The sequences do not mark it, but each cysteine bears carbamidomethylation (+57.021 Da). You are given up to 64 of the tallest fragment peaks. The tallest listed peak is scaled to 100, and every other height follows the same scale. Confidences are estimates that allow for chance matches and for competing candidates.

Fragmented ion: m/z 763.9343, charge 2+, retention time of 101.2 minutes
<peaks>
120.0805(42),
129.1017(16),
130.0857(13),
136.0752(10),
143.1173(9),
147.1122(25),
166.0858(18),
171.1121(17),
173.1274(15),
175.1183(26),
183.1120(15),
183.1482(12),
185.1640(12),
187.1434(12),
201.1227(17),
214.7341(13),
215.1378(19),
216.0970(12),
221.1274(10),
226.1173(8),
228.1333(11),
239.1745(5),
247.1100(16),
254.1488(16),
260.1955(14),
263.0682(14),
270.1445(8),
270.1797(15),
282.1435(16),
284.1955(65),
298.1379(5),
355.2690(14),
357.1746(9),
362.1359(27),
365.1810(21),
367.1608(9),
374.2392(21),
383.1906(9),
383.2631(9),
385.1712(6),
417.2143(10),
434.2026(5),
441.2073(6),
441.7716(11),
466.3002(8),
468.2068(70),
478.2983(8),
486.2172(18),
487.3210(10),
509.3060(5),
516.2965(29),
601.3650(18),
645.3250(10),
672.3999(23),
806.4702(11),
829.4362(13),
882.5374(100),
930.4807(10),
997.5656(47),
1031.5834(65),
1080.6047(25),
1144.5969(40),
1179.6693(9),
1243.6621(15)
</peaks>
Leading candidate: LGIVM(+15.99)DPIANINIK - 99%
Elemental formula: C68H119N17O20S; Calculated monoisotopic mass: 1525.8538 Da; Precursor error: +0.2 ppm; Cleavages seen: 11 of 13; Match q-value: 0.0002; Observed mass: 1525.854 Da; Order not shown by the fragments: L1-G2, P7-I8
Fragment matches: 129.1017 [y1-H2O]; 130.0857 [y1-NH3]; 143.1173 [a2]; 147.1122 [y1]; 171.1121 [b2]; 260.1955 [y2]; 270.1797 [internal-GIV]; 284.1955 [b3]; 355.2690 [a4]; 362.1359 [internal-VM(+15.99)D]; 374.2392 [y3]; 383.2631 [b4]; 417.2143 [internal-GIVM(+15.99)]; 441.7716 [y8^2+]; 466.3002 [b5-CH4SO]; 487.3210 [y4]; 509.3060 [internal-PIANI]; 601.3650 [y5]; 645.3250 [b6]; 672.3999 [y6]; 882.5374 [y8]; 997.5656 [y9]; 1080.6047 [y10-CH4SO]; 1144.5969 [y10]; 1179.6693 [y11-CH4SO]; 1243.6621 [y11]

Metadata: Peptides were generated by digestion with trypsin. Data acquired on Q Exactive HF.